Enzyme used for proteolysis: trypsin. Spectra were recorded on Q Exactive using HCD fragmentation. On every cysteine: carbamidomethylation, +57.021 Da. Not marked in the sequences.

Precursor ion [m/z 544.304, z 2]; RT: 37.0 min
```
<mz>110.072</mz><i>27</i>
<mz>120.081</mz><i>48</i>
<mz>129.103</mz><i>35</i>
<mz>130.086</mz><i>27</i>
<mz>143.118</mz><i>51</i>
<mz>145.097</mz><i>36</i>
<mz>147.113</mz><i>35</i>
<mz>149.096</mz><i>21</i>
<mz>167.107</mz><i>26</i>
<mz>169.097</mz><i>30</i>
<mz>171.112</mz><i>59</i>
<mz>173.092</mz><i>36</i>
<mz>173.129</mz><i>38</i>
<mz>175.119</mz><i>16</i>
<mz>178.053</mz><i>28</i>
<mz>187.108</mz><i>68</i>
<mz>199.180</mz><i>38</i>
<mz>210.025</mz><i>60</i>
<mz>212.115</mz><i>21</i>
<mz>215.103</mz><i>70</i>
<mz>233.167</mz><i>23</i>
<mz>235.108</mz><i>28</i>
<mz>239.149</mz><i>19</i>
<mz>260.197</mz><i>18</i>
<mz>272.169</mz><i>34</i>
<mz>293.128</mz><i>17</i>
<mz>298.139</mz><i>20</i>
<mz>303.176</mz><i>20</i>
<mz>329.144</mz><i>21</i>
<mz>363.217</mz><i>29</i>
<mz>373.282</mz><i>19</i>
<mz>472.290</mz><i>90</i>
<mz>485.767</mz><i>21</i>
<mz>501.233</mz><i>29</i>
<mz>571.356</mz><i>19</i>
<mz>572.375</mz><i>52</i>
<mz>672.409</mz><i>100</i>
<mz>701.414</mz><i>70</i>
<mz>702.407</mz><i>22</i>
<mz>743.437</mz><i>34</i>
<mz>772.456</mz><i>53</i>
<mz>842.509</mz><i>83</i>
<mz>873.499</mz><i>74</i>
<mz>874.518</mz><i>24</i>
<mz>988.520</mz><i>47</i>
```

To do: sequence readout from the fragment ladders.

Precursor record: m/z 544.304 | charge 2+ | neutral mass 1086.593 Da.

Take water plus a proton (19.018) as the start and read the y series from the C-terminus:
y1 147.113: +128.095 = K
y2 260.197: +113.084 = L/I
y3 373.282: +113.085 = L/I
y5 572.375: +199.093 = a gap, perhaps A + Q
y6 701.414: +129.039 = E
y7 772.456: +71.042 = A
y8 873.499: +101.043 = T
y9 988.520: +115.021 = D
From: last y ion; to: whole peptide (MH+); difference: 99.08 = V

Together the steps give VDTAE[gap 199.093]LLK, with each open stretch written as its mass. Each L may be isoleucine.

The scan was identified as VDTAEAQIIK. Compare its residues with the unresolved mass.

- AQ: calculated 199.096, observed 199.093
Its calculated mass is 1086.592 Da, and the precursor gives 1086.593.

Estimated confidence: confident
Marked peaks:
873.499,y(8)
215.103,b(2)
701.414,y(6)
187.108,a(2)
772.456,y(7)
572.375,y(5)
988.520,y(9)
147.113,y(1)
129.103,y(1)-H2O
130.086,y(1)-NH3
329.144,EAQ internal
485.767,y(9)-H2O 2+
298.139,b(3)-H2O
373.282,y(3)
260.197,y(2)